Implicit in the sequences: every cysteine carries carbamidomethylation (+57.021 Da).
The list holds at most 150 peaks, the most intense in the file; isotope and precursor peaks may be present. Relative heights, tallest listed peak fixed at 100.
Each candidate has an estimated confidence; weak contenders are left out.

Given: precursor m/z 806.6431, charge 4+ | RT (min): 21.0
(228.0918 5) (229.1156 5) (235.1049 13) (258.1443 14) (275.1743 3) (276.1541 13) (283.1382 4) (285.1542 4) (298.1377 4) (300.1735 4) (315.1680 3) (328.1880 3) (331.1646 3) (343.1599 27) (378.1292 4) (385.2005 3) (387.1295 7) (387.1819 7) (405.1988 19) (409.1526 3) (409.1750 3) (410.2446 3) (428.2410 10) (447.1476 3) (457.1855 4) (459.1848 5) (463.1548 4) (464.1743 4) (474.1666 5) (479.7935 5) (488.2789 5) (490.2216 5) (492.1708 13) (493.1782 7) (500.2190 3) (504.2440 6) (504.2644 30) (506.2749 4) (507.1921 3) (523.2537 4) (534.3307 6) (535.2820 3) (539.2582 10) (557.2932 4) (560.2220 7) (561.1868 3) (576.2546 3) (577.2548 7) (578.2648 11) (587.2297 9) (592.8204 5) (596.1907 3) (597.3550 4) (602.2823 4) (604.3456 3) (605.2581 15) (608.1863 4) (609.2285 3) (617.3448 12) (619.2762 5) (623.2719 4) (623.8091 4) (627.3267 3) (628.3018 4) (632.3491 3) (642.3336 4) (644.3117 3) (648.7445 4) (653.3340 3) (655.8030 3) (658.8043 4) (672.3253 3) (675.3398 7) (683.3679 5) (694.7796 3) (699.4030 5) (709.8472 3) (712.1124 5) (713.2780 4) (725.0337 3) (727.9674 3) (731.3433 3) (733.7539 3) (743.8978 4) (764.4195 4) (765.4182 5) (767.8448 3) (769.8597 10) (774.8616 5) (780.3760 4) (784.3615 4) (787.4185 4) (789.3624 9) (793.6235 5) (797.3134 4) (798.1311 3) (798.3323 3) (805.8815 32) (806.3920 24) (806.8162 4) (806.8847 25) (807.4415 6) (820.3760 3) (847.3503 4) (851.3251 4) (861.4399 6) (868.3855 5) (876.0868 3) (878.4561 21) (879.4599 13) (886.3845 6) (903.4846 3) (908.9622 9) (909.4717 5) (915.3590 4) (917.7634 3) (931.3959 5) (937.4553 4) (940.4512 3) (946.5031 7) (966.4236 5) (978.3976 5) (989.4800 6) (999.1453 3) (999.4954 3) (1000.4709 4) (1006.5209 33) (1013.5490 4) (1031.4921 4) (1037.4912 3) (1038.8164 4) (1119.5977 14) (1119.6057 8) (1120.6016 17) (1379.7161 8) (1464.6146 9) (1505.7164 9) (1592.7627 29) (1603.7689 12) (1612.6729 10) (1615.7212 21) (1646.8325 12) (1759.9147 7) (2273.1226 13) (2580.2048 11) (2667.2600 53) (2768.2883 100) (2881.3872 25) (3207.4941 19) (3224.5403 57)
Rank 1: LDNLTSCFTSMHGLTLAADTEIDRESGIR
Chance of being right: 90%
Modifications: only the fixed ones | Elemental formula: C134H219N39O49S2 | Calculated monoisotopic mass: 3222.5285 Da | Error: +4.6 ppm | Share of listed intensity explained: 26% | Taxon: Saccharomyces cerevisiae | Observed mass: 3222.543 Da | Order taken from the database: C7-F8, T9-H12, T15-R29
Fragment annotation:
| m/z | ion |
|---|---|
| 2768.29 | y25 |
| 2667.26 | y24 |
| 343.16 | b3 |
| 2881.39 | y26 |
| 258.14 | internal SGI |
| 2273.12 | y21 |
| 1646.83 | y15 |
| 2580.20 | y23 |
| 908.96 | y17(2+) |
| 789.36 | b14(2+) |
| 1464.61 | b13 |
| 1759.91 | y16 |
| 699.40 | y6-H2O |
| 909.47 | y17(2+) isotope |
| 229.12 | b2 |
| 457.19 | internal TSMH |
| 557.29 | b5 |
| 672.33 | y12-H2O(2+) |
| 1037.49 | y28(3+) |
| 999.15 | y27(3+) |
| 644.31 | b6 |
| 315.17 | a3 |
| 409.15 | internal CFT |

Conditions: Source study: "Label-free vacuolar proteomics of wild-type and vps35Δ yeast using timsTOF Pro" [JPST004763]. The specimen is from Saccharomyces cerevisiae. The proteins had been digested by trypsin. Data acquired on timsTOF Pro.